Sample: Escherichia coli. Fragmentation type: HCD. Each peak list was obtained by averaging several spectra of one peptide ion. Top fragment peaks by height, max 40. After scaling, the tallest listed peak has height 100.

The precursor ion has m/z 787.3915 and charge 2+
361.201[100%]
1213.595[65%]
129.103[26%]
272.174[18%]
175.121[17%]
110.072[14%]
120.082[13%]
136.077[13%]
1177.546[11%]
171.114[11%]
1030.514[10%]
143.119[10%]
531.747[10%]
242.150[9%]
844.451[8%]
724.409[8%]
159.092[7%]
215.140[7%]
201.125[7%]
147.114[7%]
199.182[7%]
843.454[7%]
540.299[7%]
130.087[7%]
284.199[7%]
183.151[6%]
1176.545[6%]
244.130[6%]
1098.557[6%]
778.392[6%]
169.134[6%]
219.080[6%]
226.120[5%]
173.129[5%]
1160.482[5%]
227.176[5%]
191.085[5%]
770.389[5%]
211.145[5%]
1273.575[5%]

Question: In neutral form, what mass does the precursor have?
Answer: Take the m/z, subtract 1.00728, multiply what remains by 2, and you get 1572.768 Da.

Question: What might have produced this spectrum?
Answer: GLLLDEWRDDWR - firm, 99%

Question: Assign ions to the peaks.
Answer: 143.119 (a2), 159.092 (immonium W), 171.114 (b2), 175.121 (y1), 199.182 (int LL-CO), 227.176 (int LL), 284.199 (b3), 361.201 (y2), 531.747 (y7 2+), 778.392 (precursor-H2O 2+), 1098.557 (b9), 1160.482 (y8-NH3), 1213.595 (b10), 1273.575 (y9-NH3)